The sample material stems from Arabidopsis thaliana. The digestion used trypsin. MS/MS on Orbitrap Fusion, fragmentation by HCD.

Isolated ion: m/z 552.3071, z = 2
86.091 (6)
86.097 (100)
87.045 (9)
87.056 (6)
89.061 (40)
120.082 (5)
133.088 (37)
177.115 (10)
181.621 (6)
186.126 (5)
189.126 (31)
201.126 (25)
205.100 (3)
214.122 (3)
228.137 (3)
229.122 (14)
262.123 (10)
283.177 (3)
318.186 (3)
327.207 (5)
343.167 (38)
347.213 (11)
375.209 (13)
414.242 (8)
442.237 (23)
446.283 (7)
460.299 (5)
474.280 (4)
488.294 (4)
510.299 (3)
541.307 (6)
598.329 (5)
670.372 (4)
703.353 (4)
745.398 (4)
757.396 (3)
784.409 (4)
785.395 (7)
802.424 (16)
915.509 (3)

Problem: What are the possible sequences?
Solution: {"DLNVVGFGLIG": "firm, 99%"}

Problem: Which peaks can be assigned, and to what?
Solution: {"Imm-L/I": 86.097, "b3": 343.167, "y2": 189.126, "a2": 201.126, "b4": 442.237, "b8": 802.424, "b2": 229.122, "int GFGL": 375.209, "int GFG": 262.123, "a4": 414.242, "b8-NH3": 785.395, "b5": 541.307, "Imm-N": 87.056, "int NV-CO": 186.126, "Imm-F": 120.082, "int LNV": 327.207, "b6": 598.329, "b8-H2O": 784.409, "b7": 745.398, "b9": 915.509, "int NV": 214.122, "int GF": 205.100, "int FGL": 318.186, "int LN": 228.137}

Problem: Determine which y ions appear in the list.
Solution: y2.